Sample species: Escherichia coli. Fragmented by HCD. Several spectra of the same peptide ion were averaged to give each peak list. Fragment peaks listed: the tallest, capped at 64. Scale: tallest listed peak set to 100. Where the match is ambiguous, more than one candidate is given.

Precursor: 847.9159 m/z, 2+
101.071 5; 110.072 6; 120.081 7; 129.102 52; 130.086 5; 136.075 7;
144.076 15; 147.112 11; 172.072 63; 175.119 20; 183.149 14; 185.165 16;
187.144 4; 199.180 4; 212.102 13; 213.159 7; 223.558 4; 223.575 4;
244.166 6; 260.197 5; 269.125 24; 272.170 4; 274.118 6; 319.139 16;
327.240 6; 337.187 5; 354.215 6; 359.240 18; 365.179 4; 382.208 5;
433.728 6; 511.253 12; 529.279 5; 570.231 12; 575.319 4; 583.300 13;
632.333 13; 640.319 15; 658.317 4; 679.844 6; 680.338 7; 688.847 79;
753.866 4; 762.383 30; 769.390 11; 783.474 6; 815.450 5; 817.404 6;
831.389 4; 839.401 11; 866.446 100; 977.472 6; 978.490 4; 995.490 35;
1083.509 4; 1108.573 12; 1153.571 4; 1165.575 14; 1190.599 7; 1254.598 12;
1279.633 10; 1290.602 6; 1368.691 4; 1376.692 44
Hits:
1) [Carbamyl]-QFPNGIEPHGTDALR (confident)
Modified residues: carbamylation on the N-terminus
Molecular formula: C73H111N23O24
Explained intensity: 72%
Protein: Valine--tRNA ligase (valS, P07118)
Species: Escherichia coli
Matched peaks:
101.071 5 (imm(Q)); 110.072 6 (imm(H)); 120.081 7 (imm(F)); 129.102 52 (unassigned); 130.086 5 (unassigned); 136.075 7 (unassigned);
144.076 15 (a1); 147.112 11 (unassigned); 172.072 63 (b1); 175.119 20 (y1); 183.149 14 (unassigned); 185.165 16 (unassigned);
187.144 4 (unassigned); 199.180 4 (unassigned); 212.102 13 (int PN); 213.159 7 (unassigned); 223.558 4 (unassigned); 223.575 4 (unassigned);
244.166 6 (unassigned); 260.197 5 (unassigned); 269.125 24 (int PNG); 272.170 4 (unassigned); 274.118 6 (unassigned); 319.139 16 (b2);
327.240 6 (unassigned); 337.187 5 (unassigned); 354.215 6 (unassigned); 359.240 18 (y3); 365.179 4 (unassigned); 382.208 5 (int PNGI);
433.728 6 (y8^2+); 511.253 12 (int PNGIE); 529.279 5 (unassigned); 570.231 12 (b5-NH3); 575.319 4 (y5); 583.300 13 (y11^2+);
632.333 13 (y6); 640.319 15 (y12^2+); 658.317 4 (unassigned); 679.844 6 (y13-H2O^2+); 680.338 7 (y13-NH3^2+); 688.847 79 (y13^2+);
753.866 4 (y14-NH3^2+); 762.383 30 (y14^2+); 769.390 11 (y7); 783.474 6 (unassigned); 815.450 5 (unassigned); 817.404 6 (unassigned);
831.389 4 (unassigned); 839.401 11 (prec-NH3^2+); 866.446 100 (y8); 977.472 6 (y9-H2O); 978.490 4 (y9-H2O isotope); 995.490 35 (y9);
1083.509 4 (unassigned); 1108.573 12 (y10); 1153.571 4 (unassigned); 1165.575 14 (unassigned); 1190.599 7 (unassigned); 1254.598 12 (unassigned);
1279.633 10 (y12); 1290.602 6 (unassigned); 1368.691 4 (unassigned); 1376.692 44 (y13)